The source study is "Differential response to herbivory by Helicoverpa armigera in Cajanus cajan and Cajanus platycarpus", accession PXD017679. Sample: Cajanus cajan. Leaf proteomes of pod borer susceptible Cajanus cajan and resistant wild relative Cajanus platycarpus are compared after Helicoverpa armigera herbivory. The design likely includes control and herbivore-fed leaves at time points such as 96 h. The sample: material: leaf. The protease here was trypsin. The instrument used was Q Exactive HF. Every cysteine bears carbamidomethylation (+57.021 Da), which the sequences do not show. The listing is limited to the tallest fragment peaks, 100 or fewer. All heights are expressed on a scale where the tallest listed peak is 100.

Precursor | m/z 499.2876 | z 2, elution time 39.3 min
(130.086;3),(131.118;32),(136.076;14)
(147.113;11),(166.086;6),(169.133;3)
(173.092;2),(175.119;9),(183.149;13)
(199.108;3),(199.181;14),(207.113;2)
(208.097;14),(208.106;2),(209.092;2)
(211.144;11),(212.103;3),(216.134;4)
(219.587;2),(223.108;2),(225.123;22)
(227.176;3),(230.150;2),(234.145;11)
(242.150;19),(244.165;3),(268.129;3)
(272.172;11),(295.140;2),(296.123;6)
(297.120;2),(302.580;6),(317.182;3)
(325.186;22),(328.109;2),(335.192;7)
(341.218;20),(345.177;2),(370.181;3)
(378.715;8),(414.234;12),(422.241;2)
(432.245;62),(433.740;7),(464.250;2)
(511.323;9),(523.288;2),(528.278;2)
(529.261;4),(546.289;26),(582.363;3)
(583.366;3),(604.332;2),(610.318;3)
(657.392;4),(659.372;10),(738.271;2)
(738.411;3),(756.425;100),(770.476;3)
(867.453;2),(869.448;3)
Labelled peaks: y1 +K = 147.113 | y2 +S = 234.145 | y3 +T = 335.192 | y4 +P = 432.245 | y5 +N = 546.289 | y6 +L = 659.372 | y7 +P = 756.425 | y7++ = 378.715 | b2 +IQ = 242.150 | y1-NH3 = 130.086 | y2-H2O = 216.134 | y3-H2O = 317.182 | y4-H2O = 414.234 | y5-H2O = 528.278 | y5-NH3 = 529.261 | y7-H2O = 738.411 | y8-NH3 = 867.453 | y8-H2O++ = 433.740 | b2-NH3 = 225.123 | int(PL-CO) = 183.149 | int(PT) = 199.108 | int(PL) = 211.144 | int(NP) = 212.103 | int(PLN) = 325.186 | int(PLNP) = 422.241 | int(PLNPT) = 523.288 | int(PLNPTS) = 610.318
Leading candidate: IQPLNPTSK
Est. probability: 85%
Also possible: IQPINPTSK (prob. 10%)
Molecular formula: C44H76N12O14; Bonds covered: 7 of 8; Observed mass: 996.561 Da; Residues whose order the peaks leave open: I1-Q2